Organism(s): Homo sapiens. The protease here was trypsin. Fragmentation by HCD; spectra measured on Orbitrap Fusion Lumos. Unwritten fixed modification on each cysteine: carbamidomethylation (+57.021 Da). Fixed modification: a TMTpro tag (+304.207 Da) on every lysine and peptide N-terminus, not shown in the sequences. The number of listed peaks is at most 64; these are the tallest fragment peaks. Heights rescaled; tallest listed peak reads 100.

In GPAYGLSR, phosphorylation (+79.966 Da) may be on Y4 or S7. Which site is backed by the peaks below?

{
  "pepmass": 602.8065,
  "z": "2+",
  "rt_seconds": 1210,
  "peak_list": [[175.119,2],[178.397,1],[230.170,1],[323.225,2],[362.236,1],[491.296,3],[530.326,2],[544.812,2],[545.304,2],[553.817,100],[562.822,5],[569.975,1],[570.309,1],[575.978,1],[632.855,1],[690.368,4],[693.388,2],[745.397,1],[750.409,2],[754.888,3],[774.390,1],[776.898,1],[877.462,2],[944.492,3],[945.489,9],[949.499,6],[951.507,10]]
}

A fit to b4 at 693.388 and b5 at 750.409 is obtained with S7 and not with Y4. With the modification at S7, the peptide reads GPAYGLS[Phospho]R.

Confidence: very strong, 99%
Ion assignments: y1 = 175.119, b1 = 362.236, b3 = 530.326, b4 = 693.388, b5 = 750.409, y7-H3PO4 = 745.397, parent-H3PO4^2+ = 553.817